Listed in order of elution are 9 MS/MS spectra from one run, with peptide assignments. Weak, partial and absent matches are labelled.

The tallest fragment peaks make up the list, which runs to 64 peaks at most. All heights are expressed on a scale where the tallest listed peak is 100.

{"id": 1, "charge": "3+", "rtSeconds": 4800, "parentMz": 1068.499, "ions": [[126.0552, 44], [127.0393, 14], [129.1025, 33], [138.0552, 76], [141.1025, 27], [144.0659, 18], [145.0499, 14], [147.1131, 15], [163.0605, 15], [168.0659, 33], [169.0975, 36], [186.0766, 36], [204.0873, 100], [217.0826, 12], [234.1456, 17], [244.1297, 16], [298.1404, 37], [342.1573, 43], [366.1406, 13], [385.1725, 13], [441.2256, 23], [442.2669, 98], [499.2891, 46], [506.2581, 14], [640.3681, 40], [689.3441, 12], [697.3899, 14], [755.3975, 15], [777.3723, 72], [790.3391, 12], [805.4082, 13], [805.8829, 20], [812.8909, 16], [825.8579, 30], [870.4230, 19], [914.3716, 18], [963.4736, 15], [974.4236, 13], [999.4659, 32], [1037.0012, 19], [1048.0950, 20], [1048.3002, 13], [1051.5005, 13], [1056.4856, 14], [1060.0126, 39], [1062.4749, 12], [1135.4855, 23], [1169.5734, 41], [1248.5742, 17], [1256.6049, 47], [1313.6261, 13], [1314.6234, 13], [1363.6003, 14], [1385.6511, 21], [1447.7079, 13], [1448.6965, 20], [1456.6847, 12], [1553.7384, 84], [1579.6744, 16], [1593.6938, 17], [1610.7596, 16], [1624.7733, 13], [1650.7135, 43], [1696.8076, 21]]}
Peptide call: SK[+57.0215]ENSGTTGSEIDSEAPAESGLEDDPTPPTK [0.10]; SKE[+57.0215]NSGTTGSEIDSEAPAESGLEDDPTPPTK [0.10]; [+57.0215]-SKENSGTTGSEIDSEAPAESGLEDDPTPPTK [0.10]; SKENSGTTGSE[+57.0215]IDSEAPAESGLEDDPTPPTK [0.05]
Assignments (first sequence): {"147.11": "y1+", "442.27": "y4+", "640.37": "y6+", "755.40": "y7+", "870.42": "y8+", "999.47": "y9+", "1169.57": "y11+", "1256.60": "y12+", "1385.65": "y13+", "1456.68": "y14+", "1553.74": "y15+", "777.37": "y15++", "1624.77": "y16+", "812.89": "y16++", "1135.49": "b11+", "1248.57": "b12+", "1363.60": "b13+", "1579.67": "b15+", "790.34": "b15++", "1650.71": "b16+", "825.86": "b16++", "974.42": "b19++", "129.10": "y1-H2O+", "385.17": "b3-NH3+", "1062.47": "prec-H2O+++", "141.10": "int AP-CO", "169.10": "int AP", "217.08": "int SE", "298.14": "int EAP"}

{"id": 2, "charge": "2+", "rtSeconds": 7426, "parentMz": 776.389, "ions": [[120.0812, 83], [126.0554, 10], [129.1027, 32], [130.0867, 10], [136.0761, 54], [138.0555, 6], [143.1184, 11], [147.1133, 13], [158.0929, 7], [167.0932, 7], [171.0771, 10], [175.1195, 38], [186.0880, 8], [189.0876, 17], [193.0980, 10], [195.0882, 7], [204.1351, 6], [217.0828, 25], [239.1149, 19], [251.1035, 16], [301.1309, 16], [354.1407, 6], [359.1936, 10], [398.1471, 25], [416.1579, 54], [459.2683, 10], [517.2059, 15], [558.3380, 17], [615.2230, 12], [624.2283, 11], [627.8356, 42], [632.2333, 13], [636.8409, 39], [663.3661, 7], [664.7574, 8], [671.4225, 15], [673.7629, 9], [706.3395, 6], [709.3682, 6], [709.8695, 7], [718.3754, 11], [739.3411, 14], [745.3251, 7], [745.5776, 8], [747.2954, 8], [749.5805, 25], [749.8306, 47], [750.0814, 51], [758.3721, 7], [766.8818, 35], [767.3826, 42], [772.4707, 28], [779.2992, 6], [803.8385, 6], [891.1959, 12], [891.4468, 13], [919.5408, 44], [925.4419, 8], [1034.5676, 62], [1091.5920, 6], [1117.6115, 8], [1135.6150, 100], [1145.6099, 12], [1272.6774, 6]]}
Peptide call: DYHTDFTIVNAVR via the M+1 peak [0.99]
Protein: Hemolin (A0A8R2M820)
Order taken from the database: N10-V12
Assignments: {"175.12": "y1+", "459.27": "y4+", "558.34": "y5+", "671.42": "y6+", "772.47": "y7+", "919.54": "y8+", "1034.57": "y9+", "1135.62": "y10+", "1272.68": "y11+", "636.84": "y11++", "718.38": "y12++", "416.16": "b3+", "517.21": "b4+", "632.23": "b5+", "779.30": "b6+", "158.09": "y1-NH3+", "1117.61": "y10-H2O+", "627.84": "y11-H2O++", "709.37": "y12-H2O++", "398.15": "b3-H2O+", "251.10": "a2+", "766.88": "prec-H2O++", "186.09": "int NA", "189.09": "int TD-CO", "217.08": "int TD", "239.11": "int HT", "301.13": "int YH", "354.14": "int HTD", "120.08": "imm(F)", "136.08": "imm(Y)", "709.87": "y12-H2O++ M+1", "767.38": "prec-H2O++ M+1"}

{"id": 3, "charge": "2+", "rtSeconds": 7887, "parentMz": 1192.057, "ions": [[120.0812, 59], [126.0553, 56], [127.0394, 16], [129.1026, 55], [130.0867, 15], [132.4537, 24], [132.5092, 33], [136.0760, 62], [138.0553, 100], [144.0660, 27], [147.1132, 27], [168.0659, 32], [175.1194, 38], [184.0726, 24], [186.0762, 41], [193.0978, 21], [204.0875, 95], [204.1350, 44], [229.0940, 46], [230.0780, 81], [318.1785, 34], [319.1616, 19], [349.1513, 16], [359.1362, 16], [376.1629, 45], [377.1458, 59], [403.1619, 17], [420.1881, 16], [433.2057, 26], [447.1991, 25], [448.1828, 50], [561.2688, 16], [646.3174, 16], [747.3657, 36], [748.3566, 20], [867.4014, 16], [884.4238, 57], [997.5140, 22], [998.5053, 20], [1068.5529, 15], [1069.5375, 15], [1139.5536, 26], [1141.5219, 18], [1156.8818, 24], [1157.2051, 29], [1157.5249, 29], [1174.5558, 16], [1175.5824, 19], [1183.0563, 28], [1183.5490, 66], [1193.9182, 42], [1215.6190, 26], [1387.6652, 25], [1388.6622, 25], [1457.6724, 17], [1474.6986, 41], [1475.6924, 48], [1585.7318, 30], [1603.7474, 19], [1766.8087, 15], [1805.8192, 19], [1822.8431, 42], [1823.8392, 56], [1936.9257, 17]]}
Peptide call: NN[+0.9840]FALGYQSGDFALHTNVDNGK [0.60]; N[+0.9840]NFALGYQSGDFALHTNVDNGK [0.20]; NNFALGYQ[+0.9840]SGDFALHTNVDNGK [0.10]
Protein: Voltage-dependent anion-selective channel protein 3 (101739703, A0A8R2APP9)
Assignments (first sequence): {"147.11": "y1+", "204.14": "y2+", "318.18": "y3+", "433.21": "y4+", "646.32": "y6+", "747.37": "y7+", "884.42": "y8+", "997.51": "y9+", "1068.55": "y10+", "1215.62": "y11+", "1387.67": "y13+", "1474.70": "y14+", "1822.84": "y17+", "230.08": "b2+", "377.15": "b3+", "448.18": "b4+", "561.27": "b5+", "129.10": "y1-H2O+", "130.09": "y1-NH3+", "867.40": "y8-NH3+", "1457.67": "y14-NH3+", "1585.73": "y15-NH3+", "1805.82": "y17-NH3+", "359.14": "b3-H2O+", "349.15": "a3+", "420.19": "a4+", "1183.06": "prec-H2O++", "1183.55": "prec-NH3++", "120.08": "imm(F)", "136.08": "imm(Y)", "1388.66": "y13+ M+1", "1475.69": "y14+ M+1", "1823.84": "y17+ M+1"}

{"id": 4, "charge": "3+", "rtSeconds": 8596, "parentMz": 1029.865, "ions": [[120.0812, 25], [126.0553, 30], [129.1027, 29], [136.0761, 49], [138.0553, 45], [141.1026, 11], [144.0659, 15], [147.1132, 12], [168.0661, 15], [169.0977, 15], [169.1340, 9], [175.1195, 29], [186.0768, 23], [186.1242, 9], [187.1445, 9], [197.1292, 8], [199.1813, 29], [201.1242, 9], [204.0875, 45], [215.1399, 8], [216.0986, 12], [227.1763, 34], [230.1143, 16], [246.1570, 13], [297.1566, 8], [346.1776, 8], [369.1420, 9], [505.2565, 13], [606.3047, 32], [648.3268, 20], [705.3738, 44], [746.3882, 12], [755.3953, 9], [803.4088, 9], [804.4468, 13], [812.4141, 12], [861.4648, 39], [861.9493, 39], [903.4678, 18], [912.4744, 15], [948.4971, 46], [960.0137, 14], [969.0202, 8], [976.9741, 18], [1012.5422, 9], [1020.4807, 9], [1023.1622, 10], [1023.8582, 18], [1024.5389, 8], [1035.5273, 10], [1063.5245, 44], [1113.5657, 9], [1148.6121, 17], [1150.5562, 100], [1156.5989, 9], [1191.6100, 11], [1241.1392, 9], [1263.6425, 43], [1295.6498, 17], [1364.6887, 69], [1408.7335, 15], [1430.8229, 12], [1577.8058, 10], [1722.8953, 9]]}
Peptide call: ILVNESGNHALM[+15.9949]ITNVTLSDSGVVTC[+57.0215]VAR via the M+1 peak [0.99]
Protein: KETTIN (Bmkettin, Q8T103)
Order taken from the database: V3-A10, C26-V27
Assignments: {"175.12": "y1+", "246.16": "y2+", "505.26": "y4+", "606.30": "y5+", "705.37": "y6+", "804.45": "y7+", "861.46": "y8+", "948.50": "y9+", "1063.52": "y10+", "1150.56": "y11+", "1263.64": "y12+", "1364.69": "y13+", "1577.81": "y15+", "227.18": "b2+", "1035.53": "b10+", "1148.61": "b11+", "1295.65": "b12+", "648.33": "b12++", "1408.73": "b13+", "755.40": "b14++", "812.41": "b15++", "1722.90": "b16+", "861.95": "b16++", "912.47": "b17++", "969.02": "b18++", "1113.57": "b21++", "1191.61": "b23++", "1241.14": "b24++", "746.39": "b14-H2O++", "803.41": "b15-H2O++", "903.47": "b17-H2O++", "960.01": "b18-H2O++", "199.18": "a2+", "1023.86": "prec-NH3+++", "187.14": "int IT-CO", "197.13": "int IT-H2O", "201.12": "int VT", "215.14": "int IT", "216.10": "int TN"}

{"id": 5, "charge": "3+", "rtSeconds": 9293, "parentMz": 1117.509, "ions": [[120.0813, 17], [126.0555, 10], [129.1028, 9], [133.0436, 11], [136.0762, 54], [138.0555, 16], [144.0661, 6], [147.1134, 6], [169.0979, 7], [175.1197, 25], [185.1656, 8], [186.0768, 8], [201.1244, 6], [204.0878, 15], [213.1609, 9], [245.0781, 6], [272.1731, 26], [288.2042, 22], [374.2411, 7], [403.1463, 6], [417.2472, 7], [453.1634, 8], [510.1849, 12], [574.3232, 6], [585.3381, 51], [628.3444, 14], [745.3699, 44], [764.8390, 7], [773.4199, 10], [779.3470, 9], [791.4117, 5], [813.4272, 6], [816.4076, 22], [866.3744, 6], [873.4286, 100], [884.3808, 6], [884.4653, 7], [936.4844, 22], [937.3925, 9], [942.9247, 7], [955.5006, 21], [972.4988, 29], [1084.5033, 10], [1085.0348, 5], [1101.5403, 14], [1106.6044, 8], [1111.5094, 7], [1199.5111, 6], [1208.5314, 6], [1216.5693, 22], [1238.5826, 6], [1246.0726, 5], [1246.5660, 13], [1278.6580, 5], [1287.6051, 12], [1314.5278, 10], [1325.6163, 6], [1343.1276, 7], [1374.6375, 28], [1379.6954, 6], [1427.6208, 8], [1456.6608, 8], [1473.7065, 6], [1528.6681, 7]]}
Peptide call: VLYC[+57.0215]GGESAFDDLTSTC[+57.0215]VSADEVGAC[+57.0215]PAELR via the M+1 peak [0.99]
Protein: Chitin-binding type-2 domain-containing protein (A0A8R2R3Z3)
Order taken from the database: V1-L2, Y3-E7, A9-D11, S15-C17, P27-A28
Assignments: {"175.12": "y1+", "288.20": "y2+", "417.25": "y3+", "585.34": "y5+", "745.37": "y6+", "816.41": "y7+", "873.43": "y8+", "972.50": "y9+", "1101.54": "y10+", "1216.57": "y11+", "1287.61": "y12+", "1374.64": "y13+", "1473.71": "y14+", "213.16": "b2+", "779.35": "b7+", "866.37": "b8+", "1199.51": "b11+", "1314.53": "b12+", "1427.62": "b13+", "1528.67": "b14+", "185.17": "a2+", "169.10": "int PA", "245.08": "int DE", "403.15": "int SADE", "120.08": "imm(F)", "133.04": "imm(C(cam))", "136.08": "imm(Y)"}

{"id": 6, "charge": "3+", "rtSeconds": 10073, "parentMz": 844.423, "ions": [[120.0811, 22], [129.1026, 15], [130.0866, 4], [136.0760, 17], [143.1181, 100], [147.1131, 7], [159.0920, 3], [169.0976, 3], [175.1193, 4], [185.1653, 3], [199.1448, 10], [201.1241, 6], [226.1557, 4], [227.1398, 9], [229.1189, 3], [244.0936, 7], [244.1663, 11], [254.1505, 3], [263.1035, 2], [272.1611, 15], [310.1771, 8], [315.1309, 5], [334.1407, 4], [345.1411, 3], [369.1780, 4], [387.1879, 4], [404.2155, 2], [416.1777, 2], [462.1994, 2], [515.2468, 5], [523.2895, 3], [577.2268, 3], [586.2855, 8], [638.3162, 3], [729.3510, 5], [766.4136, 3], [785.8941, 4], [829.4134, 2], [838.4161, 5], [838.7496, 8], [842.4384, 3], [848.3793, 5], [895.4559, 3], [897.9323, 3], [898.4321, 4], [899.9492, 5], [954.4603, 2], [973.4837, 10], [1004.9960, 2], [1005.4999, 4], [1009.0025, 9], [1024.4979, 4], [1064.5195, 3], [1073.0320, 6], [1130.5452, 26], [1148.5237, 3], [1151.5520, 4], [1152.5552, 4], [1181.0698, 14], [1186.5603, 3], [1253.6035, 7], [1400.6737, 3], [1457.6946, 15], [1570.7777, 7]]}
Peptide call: [+57.0215]-ITDQAFDILGFTQEEKDNVYK [0.40]; [+57.0215]-LTDQAFDILGFTQEEKDNVYK [0.40]
Assignments (first sequence): {"147.11": "y1+", "310.18": "y2+", "523.29": "y4+", "638.32": "y5+", "766.41": "y6+", "895.46": "y7+", "1024.50": "y8+", "1152.56": "y9+", "1253.60": "y10+", "1400.67": "y11+", "1457.69": "y12+", "729.35": "y12++", "1570.78": "y13+", "785.89": "y13++", "842.44": "y14++", "899.95": "y15++", "973.48": "y16++", "1009.00": "y17++", "1073.03": "y18++", "1130.55": "y19++", "1181.07": "y20++", "272.16": "b2+", "387.19": "b3+", "515.25": "b4+", "586.29": "b5+", "848.38": "b7+", "129.10": "y1-H2O+", "130.09": "y1-NH3+", "1064.52": "y18-NH3++", "254.15": "b2-H2O+", "369.18": "b3-H2O+", "143.12": "a1+", "244.17": "a2+", "838.42": "prec-H2O+++", "838.75": "prec-NH3+++", "201.12": "int DI-CO", "229.12": "int DI", "244.09": "int DQ", "263.10": "int FD", "315.13": "int DQA", "334.14": "int AFD", "345.14": "int TDQ", "416.18": "int TDQA", "462.20": "int DQAF", "120.08": "imm(F)", "136.08": "imm(Y)"}

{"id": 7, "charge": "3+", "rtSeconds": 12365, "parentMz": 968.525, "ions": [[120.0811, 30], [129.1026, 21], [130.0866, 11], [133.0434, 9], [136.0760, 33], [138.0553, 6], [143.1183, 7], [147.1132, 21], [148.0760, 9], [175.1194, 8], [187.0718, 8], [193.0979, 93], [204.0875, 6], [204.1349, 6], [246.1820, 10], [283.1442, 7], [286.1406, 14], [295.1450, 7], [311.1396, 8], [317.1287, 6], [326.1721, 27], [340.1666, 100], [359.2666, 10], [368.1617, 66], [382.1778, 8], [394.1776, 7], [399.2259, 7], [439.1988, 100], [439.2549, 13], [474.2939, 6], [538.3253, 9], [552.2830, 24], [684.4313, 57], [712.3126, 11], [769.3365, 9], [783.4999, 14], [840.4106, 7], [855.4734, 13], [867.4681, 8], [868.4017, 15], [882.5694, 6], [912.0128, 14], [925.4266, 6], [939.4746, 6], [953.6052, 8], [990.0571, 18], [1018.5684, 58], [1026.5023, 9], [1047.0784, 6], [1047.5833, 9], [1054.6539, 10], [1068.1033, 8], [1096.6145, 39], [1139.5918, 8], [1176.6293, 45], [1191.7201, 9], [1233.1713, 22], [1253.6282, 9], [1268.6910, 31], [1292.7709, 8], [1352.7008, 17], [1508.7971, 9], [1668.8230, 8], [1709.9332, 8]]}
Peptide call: [+57.0215]-YFALC[+57.0215]GVGGVLSC[+57.0215]GLTHTAVVPLDLVK [0.75]
Assignments: {"147.11": "y1+", "246.18": "y2+", "359.27": "y3+", "474.29": "y4+", "684.43": "y6+", "783.50": "y7+", "882.57": "y8+", "953.61": "y9+", "1054.65": "y10+", "1191.72": "y11+", "1292.77": "y12+", "1709.93": "y16+", "855.47": "y16++", "912.01": "y17++", "990.06": "y19++", "1018.57": "y20++", "1068.10": "y21++", "1096.61": "y22++", "1176.63": "y23++", "1233.17": "y24++", "1268.69": "y25++", "368.16": "b2+", "439.20": "b3+", "552.28": "b4+", "712.31": "b5+", "769.34": "b6+", "868.40": "b7+", "925.43": "b8+", "129.10": "y1-H2O+", "130.09": "y1-NH3+", "193.10": "a1+", "340.17": "a2+", "840.41": "a7+", "317.13": "int C[+57.0215]GV", "326.17": "int PLD", "439.25": "int PLDL", "538.33": "int PLDLV", "120.08": "imm(F)", "133.04": "imm(C(cam))", "136.08": "imm(Y)"}

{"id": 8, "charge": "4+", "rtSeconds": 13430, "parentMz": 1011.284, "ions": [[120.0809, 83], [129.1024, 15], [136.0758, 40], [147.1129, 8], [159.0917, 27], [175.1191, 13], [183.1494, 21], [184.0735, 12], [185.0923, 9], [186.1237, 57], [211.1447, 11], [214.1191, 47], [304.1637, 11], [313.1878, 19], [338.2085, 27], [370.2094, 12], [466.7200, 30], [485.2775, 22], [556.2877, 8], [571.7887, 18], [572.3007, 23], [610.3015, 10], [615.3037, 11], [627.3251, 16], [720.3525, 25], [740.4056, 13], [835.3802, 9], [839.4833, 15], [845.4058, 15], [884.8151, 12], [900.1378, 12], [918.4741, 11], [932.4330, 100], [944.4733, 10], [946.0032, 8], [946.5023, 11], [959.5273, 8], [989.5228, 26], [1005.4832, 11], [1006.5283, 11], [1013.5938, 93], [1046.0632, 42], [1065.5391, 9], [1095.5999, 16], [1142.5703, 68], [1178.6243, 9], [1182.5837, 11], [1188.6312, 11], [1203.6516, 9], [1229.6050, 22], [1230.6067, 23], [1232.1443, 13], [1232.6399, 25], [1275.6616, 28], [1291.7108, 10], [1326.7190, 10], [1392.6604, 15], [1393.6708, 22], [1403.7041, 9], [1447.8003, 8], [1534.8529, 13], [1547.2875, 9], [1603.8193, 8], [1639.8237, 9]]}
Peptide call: [+57.0215]-GVVGWALVLSSLAAWIYMAMKVFVYSPIPDSLSEER [0.40]
Assignments: {"175.12": "y1+", "304.16": "y2+", "720.35": "y6+", "835.38": "y7+", "932.43": "y8+", "466.72": "y8++", "1142.57": "y10+", "571.79": "y10++", "1229.61": "y11+", "615.30": "y11++", "1392.66": "y12+", "214.12": "b2+", "313.19": "b3+", "370.21": "b4+", "556.29": "b5+", "627.33": "b6+", "740.41": "b7+", "839.48": "b8+", "186.12": "a2+", "183.15": "int PI-CO", "185.09": "int SP", "211.14": "int PI", "120.08": "imm(F)", "136.08": "imm(Y)", "159.09": "imm(W)", "1230.61": "y11+ M+1", "1393.67": "y12+ M+1"}

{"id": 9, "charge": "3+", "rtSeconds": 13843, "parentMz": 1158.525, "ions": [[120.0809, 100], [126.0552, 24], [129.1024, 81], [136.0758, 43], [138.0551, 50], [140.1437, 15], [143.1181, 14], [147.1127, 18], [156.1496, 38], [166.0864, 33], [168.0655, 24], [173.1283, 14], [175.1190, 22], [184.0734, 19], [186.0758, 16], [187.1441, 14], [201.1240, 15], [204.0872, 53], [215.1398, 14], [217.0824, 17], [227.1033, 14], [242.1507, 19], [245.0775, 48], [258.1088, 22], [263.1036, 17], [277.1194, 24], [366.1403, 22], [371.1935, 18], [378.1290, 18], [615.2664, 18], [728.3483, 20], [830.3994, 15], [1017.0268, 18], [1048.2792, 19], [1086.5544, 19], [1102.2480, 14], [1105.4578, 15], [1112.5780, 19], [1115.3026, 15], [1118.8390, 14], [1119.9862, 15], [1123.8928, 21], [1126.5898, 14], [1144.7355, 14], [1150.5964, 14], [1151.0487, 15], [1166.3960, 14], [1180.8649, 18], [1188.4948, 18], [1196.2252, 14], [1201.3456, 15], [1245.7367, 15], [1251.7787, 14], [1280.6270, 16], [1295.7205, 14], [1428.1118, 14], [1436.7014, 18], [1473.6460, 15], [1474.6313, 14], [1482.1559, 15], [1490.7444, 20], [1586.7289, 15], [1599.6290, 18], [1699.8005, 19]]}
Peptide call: ELDEQLTDDELDGLIQEIDTDGSGTVDFDEF [0.60]
Assignments: {"166.09": "y1+", "615.27": "b5+", "728.35": "b6+", "1188.49": "b10+", "1473.65": "b13+", "1586.73": "b14+", "1699.80": "b15+", "277.12": "y2-H2O+", "215.14": "a2+", "120.08": "imm(F)"}

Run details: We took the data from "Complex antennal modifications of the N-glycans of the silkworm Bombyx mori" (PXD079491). Sample species: Bombyx mori. The study characterises the N-glycome and N-glycoproteome of the silkworm Bombyx mori larvae and pupae, including virus-susceptible and virus-resistant strains, and finds glucuronylated and phosphorylcholine-modified glycans. The deposited run is a HILIC-enriched tryptic glycopeptide sample used to identify which proteins carry these glycans. Silkworm proteins, HILIC-enriched and trypsin-digested in solution (or gel bands in-gel digested), run on an Ultimate 3000 nano-HPLC with PepMap precolumn and a Q Exactive HF by LC-MS/MS. Experimental condition: extract: HILIC glycopeptide enrichment, trypsin in-solution digest. Cleavage enzyme: trypsin. Fragmentation by HCD; spectra measured on Q Exactive HF.